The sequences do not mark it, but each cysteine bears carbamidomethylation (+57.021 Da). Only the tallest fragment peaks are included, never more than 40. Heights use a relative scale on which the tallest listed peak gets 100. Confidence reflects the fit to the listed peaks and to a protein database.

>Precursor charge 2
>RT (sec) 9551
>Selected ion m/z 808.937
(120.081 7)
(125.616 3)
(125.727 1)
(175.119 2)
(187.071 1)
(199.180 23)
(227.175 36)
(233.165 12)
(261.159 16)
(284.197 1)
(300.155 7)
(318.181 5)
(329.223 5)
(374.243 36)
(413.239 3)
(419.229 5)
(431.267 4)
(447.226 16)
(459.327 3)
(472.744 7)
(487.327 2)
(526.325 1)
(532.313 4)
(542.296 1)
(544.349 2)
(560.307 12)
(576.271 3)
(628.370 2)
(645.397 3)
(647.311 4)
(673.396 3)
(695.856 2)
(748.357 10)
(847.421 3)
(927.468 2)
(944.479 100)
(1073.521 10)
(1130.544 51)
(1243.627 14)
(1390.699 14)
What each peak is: y(1) +R (175.119), y(4) +SAN (447.226), y(5) +E (576.271), y(6) +A (647.311), y(7) +T (748.357), y(8) +V (847.421), y(9) +P (944.479), y(9) 2+ (472.744), y(10) +E (1073.521), y(11) +G (1130.544), y(12) +L (1243.627), y(13) +F (1390.699), y(13) 2+ (695.856), b(2) +II (227.175), b(3) +F (374.243), b(4) +L (487.327), b(5) +G (544.349), b(6) +E (673.396), a(2) (199.180), a(6) (645.397), internal GE (187.071), internal IF-CO (233.165), internal IF (261.159), internal LGE (300.155), internal FLG (318.181), internal IFLG (431.267), F immonium (120.081)
Possible identities:
1. IIFLGEPVTAESANR | 0.99
Formula: C72H117N19O23
Intensity explained: 91%
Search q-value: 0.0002
Order taken from the database: S12-N14

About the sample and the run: Protein cleavage by trypsin. The instrument in this experiment was Q Exactive; ions were fragmented by HCD.